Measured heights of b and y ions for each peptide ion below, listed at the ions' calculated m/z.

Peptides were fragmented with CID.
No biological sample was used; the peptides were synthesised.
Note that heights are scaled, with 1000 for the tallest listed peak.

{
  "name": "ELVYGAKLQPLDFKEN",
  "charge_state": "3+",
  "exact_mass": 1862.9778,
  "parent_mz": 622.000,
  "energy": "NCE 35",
  "m_z": [243.134, 262.103, 269.137, 342.202, 381.213, 383.193, 390.198, 431.719, 437.755, 495.748, 501.785, 505.266, 537.267, 550.311, 552.290, 562.287, 616.338, 633.324, 652.294, 664.366, 680.367, 761.899, 765.378, 801.948, 811.433, 862.430, 866.469, 867.975, 874.503, 990.489, 1002.562, 1099.615, 1103.573],
  "intensity": [64, 4, 1, 57, 19, 8, 12, 626, 51, 31, 34, 31, 71, 52, 17, 20, 4, 20, 302, 23, 620, 1000, 36, 18, 431, 394, 49, 38, 22, 6, 53, 1, 3],
  "label": ["b2", "y2", "y4++", "b3", "b7++", "y6++", "y3", "y7++", "b8++", "y8++", "b9++", "b4", "y4", "b10++", "y9++", "b5", "y10++", "b6", "y5", "b12++", "y12++", "y13++", "y6", "b14++", "y14++", "y7", "b15++", "y15++", "b8", "y8", "b9", "b10", "y9"]
}

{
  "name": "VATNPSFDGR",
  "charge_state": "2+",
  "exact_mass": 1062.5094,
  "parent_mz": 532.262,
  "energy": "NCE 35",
  "m_z": [171.113, 175.119, 232.140, 272.160, 291.138, 339.664, 347.167, 386.203, 396.685, 447.209, 482.728, 483.256, 494.236, 570.288, 581.268, 678.321, 717.357, 792.363, 832.384, 889.405, 893.411, 964.448],
  "intensity": [57, 18, 99, 63, 1, 133, 86, 187, 48, 376, 58, 44, 52, 20, 55, 1000, 28, 164, 73, 9, 204, 22],
  "label": ["b2", "y1", "y2", "b3", "y5++", "y6++", "y3", "b4", "y7++", "y8++", "y9++", "b5", "y4", "b6", "y5", "y6", "b7", "y7", "b8", "b9", "y8", "y9"]
}

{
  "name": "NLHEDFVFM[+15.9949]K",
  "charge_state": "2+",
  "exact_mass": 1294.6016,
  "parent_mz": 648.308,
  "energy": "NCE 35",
  "m_z": [228.134, 294.148, 365.193, 378.669, 441.217, 466.215, 494.236, 501.738, 534.745, 540.285, 575.255, 591.287, 609.263, 687.353, 756.331, 802.380, 855.400, 931.423, 1002.468, 1068.482, 1149.503, 1181.566],
  "intensity": [11, 30, 68, 4, 88, 5, 41, 9, 1000, 41, 3, 76, 88, 108, 38, 97, 104, 214, 49, 137, 39, 1],
  "label": ["b2", "y2", "b3", "b6++", "y3", "y7++", "b4", "b8++", "y8++", "y4", "b9++", "y9++", "b5", "y5", "b6", "y6", "b7", "y7", "b8", "y8", "b9", "y9"]
}

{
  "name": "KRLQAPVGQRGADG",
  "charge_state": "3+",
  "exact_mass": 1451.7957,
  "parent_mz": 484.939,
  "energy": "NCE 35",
  "m_z": [143.105, 191.066, 238.117, 262.103, 263.677, 285.203, 299.195, 302.146, 319.125, 330.657, 347.722, 380.191, 397.256, 398.287, 428.717, 464.236, 475.226, 489.796, 526.346, 528.265, 567.846, 584.807, 596.357, 597.383, 603.284, 631.876, 660.306, 662.858, 689.389, 694.436, 759.374, 793.504, 850.526, 856.427, 927.464, 978.584],
  "intensity": [2, 51, 8, 11, 13, 79, 97, 23, 41, 91, 205, 95, 427, 113, 938, 969, 128, 19, 140, 73, 195, 80, 247, 588, 128, 161, 1000, 176, 508, 29, 210, 32, 7, 156, 17, 1],
  "label": ["b2++", "y2", "y5++", "y3", "b4++", "b2", "b5++", "y6++", "y4", "y7++", "b6++", "y8++", "b7++", "b3", "y9++", "y10++", "y5", "b9++", "b4", "y11++", "b10++", "y12++", "b11++", "b5", "y6", "b12++", "y7", "y13++", "b13++", "b6", "y8", "b7", "b8", "y9", "y10", "b9"]
}

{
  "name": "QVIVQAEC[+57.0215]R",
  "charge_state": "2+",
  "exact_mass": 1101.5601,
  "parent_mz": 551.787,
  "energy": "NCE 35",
  "m_z": [175.119, 228.134, 268.118, 332.148, 335.150, 341.218, 381.682, 438.224, 440.287, 464.192, 535.229, 568.345, 639.382, 663.288, 762.356, 768.425, 875.440, 928.456, 974.509],
  "intensity": [33, 194, 13, 43, 220, 215, 284, 201, 150, 407, 818, 58, 62, 1000, 557, 55, 505, 69, 31],
  "label": ["y1", "b2", "y4++", "y5++", "y2", "b3", "y6++", "y7++", "b4", "y3", "y4", "b5", "b6", "y5", "y6", "b7", "y7", "b8", "y8"]
}